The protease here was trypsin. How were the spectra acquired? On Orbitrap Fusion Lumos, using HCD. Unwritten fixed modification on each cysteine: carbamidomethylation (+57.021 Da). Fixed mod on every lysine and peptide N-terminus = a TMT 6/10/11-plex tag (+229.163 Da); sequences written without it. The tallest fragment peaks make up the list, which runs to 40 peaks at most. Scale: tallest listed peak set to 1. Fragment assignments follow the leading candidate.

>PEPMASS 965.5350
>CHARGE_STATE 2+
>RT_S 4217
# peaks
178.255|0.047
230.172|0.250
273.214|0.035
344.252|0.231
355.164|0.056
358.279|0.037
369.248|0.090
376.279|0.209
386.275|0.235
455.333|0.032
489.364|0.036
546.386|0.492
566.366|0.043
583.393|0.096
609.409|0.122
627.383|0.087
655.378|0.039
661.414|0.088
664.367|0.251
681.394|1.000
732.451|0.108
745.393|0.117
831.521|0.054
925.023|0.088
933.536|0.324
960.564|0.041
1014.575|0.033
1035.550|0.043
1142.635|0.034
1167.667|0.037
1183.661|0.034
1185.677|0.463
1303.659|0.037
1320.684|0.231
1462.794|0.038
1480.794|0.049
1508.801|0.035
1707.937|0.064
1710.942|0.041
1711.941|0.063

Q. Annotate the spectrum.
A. 376.28 [y1 +K], 489.36 [y2 +L], 546.39 [y3 +G], 661.41 [y4 +D], 732.45 [y5 +A], 831.52 [y6 +V], 960.56 [y7 +E], 1185.68 [y9 +PQ], 386.28 [b1 +R], 745.39 [b4 +PM(ox)D], 1167.67 [y9-H2O], 1480.79 [y12-CH4SO], 566.37 [b3-CH4SO], 681.39 [b4-CH4SO], 1035.55 [b7-CH4SO], 1320.68 [b10-CH4SO], 358.28 [a1], 455.33 [a2], 933.54 [precursor-CH4SO²⁺], 355.16 [internal-PQE], 230.17 [cleaved tag]

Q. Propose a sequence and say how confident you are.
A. RPM(ox)DPQEVADGLK [very strong]

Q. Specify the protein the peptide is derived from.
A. Malate dehydrogenase (Oxaloacetate-decarboxylating) (NADP(+)) (Dhaf_3085, B8G047), residues 398 to 410.